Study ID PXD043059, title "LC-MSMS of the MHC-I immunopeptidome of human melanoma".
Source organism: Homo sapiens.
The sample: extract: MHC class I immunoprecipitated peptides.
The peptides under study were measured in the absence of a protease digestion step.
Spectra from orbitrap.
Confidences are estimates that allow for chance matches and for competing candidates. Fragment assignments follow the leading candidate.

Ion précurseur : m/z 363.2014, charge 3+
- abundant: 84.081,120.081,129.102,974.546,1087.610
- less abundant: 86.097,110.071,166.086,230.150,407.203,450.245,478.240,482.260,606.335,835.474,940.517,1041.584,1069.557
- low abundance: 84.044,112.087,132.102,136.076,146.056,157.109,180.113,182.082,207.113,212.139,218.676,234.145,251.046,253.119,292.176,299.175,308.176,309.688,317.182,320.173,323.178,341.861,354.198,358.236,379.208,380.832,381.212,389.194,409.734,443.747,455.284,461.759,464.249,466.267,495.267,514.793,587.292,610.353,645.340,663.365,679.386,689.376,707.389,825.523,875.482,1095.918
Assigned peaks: 84.08 -> imm(K-NH3), 112.09 -> imm(R-NH3), 120.08 -> imm(F), 136.08 -> imm(Y), 166.09 -> y1, 253.12 -> y2, 292.18 -> a2, 317.18 -> int TKS, 320.17 -> b2, 354.20 -> b6 2+, 379.21 -> a3, 381.21 -> y3, 389.19 -> b3-H2O, 407.20 -> b3, 409.73 -> b7-NH3 2+, 450.25 -> a4, 461.76 -> b8 2+, 464.25 -> y4-H2O, 478.24 -> b4, 482.26 -> y4, 606.34 -> b5, 610.35 -> y5, 679.39 -> a6, 689.38 -> b6-H2O, 707.39 -> b6, 835.47 -> b7
Candidate sequences:
  RYSAKTKSF, near certain, 99%
Modifications: none
Formula: C49H78N14O14
Precursor mass error: +0.2 ppm
Share of listed intensity explained: 42%
Cleavages seen: 7 of 8
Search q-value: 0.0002
Precursor neutral mass: 1086.582 Da